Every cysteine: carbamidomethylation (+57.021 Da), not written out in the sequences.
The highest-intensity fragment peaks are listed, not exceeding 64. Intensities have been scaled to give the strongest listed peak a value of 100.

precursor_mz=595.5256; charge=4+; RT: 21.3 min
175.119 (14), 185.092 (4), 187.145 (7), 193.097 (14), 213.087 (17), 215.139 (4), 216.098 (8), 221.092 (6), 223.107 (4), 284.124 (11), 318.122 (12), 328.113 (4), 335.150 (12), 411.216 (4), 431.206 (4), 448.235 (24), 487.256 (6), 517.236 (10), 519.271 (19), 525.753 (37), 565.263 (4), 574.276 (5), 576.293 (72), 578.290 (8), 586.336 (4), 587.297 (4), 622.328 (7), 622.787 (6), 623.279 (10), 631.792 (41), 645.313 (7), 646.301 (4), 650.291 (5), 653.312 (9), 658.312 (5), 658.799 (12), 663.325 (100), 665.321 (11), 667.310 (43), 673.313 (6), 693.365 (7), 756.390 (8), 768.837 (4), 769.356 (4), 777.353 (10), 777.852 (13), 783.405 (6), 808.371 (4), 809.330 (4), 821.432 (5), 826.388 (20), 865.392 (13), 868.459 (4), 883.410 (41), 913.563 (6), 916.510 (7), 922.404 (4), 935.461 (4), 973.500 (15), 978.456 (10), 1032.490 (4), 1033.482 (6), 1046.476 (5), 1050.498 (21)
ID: KLENHAQNDPDAYGYSGALCR
Certainty: 0.99
Modified residues: only the fixed ones
Elemental formula: C100H151N31O35S
Calculated monoisotopic mass: 2378.0710 Da
Explained intensity: 82%
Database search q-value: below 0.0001
Precursor neutral mass: 2378.073 Da
Labelled peaks:
m/z 175.119: y1 +R
m/z 335.150: y2 +C
m/z 448.235: y3 +L
m/z 519.271: y4 +A
m/z 576.293: y5 +G
m/z 663.325: y6 +S
m/z 826.388: y7 +Y
m/z 883.410: y8 +G
m/z 1046.476: y9 +Y
m/z 622.328: b5
m/z 693.365: b6 +A
m/z 821.432: b7 +Q
m/z 411.216: b7++
m/z 935.461: b8 +N
m/z 1050.498: b9 +D
m/z 525.753: b9++
m/z 574.276: b10++ +P
m/z 631.792: b11++ +D
m/z 667.310: b12++ +A
m/z 777.353: b14++ +YG
m/z 318.122: y2-NH3
m/z 431.206: y3-NH3
m/z 645.313: y6-H2O
m/z 646.301: y6-NH3
m/z 808.371: y7-H2O
m/z 865.392: y8-H2O
m/z 1032.490: b9-H2O
m/z 517.236: b9-NH3++
m/z 622.787: b11-H2O++
m/z 623.279: b11-NH3++
m/z 658.799: b12-NH3++
m/z 768.837: b14-NH3++
m/z 922.404: b17-NH3++
m/z 185.092: internal DP-CO
m/z 193.097: internal YG-CO
m/z 213.087: internal DP
m/z 216.098: internal SGA
m/z 221.092: internal YG
m/z 284.124: internal PDA
m/z 328.113: internal DPD
m/z 777.852: b14++ isotope

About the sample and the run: The proteins had been digested by trypsin. Fragment spectra were generated by HCD and measured on Q Exactive HF.